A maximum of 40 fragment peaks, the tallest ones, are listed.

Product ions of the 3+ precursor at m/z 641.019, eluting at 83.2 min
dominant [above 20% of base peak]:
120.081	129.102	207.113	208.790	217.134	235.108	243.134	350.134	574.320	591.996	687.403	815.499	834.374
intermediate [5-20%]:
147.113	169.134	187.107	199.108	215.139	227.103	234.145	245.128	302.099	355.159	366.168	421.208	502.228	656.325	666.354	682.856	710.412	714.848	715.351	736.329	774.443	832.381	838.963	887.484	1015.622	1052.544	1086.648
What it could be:
- FPEQYAVASIKLPTAASK | 99%
Formula: C89H141N21O26
Calculated mass: 1920.0357 Da
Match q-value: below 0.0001
From protein: Glutamate ABC transporter substrate-binding protein (BSQ49_12320, A0A3Q8CYI4)
Organism: Liquorilactobacillus hordei
Residues whose order the peaks leave open: Y5-A6, S9-I10, P13-A16
Assigned peaks: 120.081 imm F; 129.102 y(1)-H2O; 147.113 y(1); 217.134 a(2); 234.145 y(2); 245.128 b(2); 355.159 internal-PEQ; 502.228 b(4); 574.320 y(6); 591.996 y(17)^3; 687.403 y(7); 710.412 y(14)^2; 736.329 b(6); 774.443 y(15)^2; 815.499 y(8); 838.963 y(16)^2; 887.484 y(17)^2; 1015.622 y(10); 1086.648 y(11)

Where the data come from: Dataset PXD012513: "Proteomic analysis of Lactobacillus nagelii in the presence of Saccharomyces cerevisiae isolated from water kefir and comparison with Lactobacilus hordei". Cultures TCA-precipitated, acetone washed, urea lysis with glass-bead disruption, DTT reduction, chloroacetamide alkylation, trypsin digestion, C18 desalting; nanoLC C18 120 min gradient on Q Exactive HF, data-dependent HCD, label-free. Protease for the digest: trypsin. Instrument and fragmentation method: Q Exactive HF, HCD.